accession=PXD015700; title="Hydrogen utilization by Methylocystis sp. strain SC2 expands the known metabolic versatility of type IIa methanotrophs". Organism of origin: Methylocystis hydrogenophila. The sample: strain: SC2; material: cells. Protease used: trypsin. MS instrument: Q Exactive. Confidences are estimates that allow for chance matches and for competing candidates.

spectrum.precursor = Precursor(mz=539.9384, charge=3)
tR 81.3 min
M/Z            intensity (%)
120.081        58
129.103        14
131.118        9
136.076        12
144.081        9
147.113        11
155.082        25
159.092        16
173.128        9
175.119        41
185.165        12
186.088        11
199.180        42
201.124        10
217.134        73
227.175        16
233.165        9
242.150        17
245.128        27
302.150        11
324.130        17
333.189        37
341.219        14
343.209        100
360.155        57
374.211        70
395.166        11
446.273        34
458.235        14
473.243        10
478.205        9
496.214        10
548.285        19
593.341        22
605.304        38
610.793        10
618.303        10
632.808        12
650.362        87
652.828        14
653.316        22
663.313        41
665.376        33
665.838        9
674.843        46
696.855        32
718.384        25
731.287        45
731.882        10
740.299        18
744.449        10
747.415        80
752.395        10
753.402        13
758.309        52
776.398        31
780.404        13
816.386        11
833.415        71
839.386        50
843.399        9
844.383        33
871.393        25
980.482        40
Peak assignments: 175.119 is y1 +R, 333.189 is y3 +AS, 446.273 is y4 +I, 593.341 is y5 +F, 650.362 is y6 +G, 747.415 is y7 +P, 374.211 is y7²⁺, 324.130 is b3 +EGH, 395.166 is b4 +A, 496.214 is b5 +T, 758.309 is b7 +FD, 871.393 is b8 +L, 478.205 is b5-H2O, 740.299 is b7-H2O, 843.399 is a8, 302.150 is internal-PGF, 473.243 is internal-FDLP, 120.081 is imm. F
Leading candidate: EGHATFDLPGFIASR (prob. 0.99)
Modified residues: none | Formula: C73H108N20O22 | Bond coverage: 10 of 14 | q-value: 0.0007 | Measured neutral mass: 1616.793 Da